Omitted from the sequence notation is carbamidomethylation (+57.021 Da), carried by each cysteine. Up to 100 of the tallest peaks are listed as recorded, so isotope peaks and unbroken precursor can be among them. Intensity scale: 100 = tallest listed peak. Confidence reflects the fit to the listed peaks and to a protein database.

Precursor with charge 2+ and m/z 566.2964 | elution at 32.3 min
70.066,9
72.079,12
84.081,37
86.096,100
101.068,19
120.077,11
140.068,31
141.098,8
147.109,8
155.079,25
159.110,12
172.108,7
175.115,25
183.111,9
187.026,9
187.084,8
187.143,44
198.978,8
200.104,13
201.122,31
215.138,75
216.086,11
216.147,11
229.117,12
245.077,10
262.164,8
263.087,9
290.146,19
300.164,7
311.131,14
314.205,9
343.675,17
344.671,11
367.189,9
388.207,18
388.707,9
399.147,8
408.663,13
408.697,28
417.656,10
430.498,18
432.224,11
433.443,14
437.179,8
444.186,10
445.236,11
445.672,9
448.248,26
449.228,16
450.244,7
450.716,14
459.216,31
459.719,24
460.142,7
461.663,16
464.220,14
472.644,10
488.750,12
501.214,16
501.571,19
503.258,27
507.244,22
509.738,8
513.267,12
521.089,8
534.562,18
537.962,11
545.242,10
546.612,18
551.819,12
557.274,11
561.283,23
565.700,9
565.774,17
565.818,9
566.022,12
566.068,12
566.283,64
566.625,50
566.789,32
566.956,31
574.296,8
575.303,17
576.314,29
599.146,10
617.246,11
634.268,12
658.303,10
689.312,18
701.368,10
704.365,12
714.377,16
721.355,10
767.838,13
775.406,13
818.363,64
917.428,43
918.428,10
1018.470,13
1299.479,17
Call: ITVEDAAAADR
Confidence in the match: probable, 90%
Formula: C46H78N14O19
Calculated mass: 1130.5568 Da
Intensity explained: 36%
Bonds covered: 9 of 10
From protein: DNA gyrase subunit B (gyrB, I3R526)
Residues: 600-610
Order not fixed by the main ion series: none
Peaks accounted for: 86.096 -> immonium L/I, 215.138 -> b2+, 566.283 -> prec++, 818.363 -> y8+, 187.143 -> a2+, 917.428 -> y9+, 566.789 -> prec++ isotope, 459.216 -> y9++, 503.258 -> y5+, 175.115 -> y1+, 459.719 -> y9++ isotope, 290.146 -> y2+, 689.312 -> y7+, 1018.470 -> y10+, 72.079 -> immonium V, 432.224 -> y4+, 557.274 -> prec-H2O++, 918.428 -> y9+ isotope, 314.205 -> b3+, 509.738 -> y10++, 574.296 -> y6+

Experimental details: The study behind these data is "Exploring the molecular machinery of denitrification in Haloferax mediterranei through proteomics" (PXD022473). Source species: Haloferax mediterranei ATCC 33500. The sample: strain: R-4 (ATCC 33500); material: membrane fraction (detergent micelles); genotype: wild type; treatment: anaerobic with 50 mM nitrate (denitrifying); time: 6 days anaerobic incubation; medium: 20% salt water with 0.5% yeast extract; extract: Triton X-100 solubilised membrane proteins; method: reversed-phase peptide LC, positive ESI QTOF, Auto MS/MS. Digestion: trypsin. The spectra were recorded with CID fragmentation.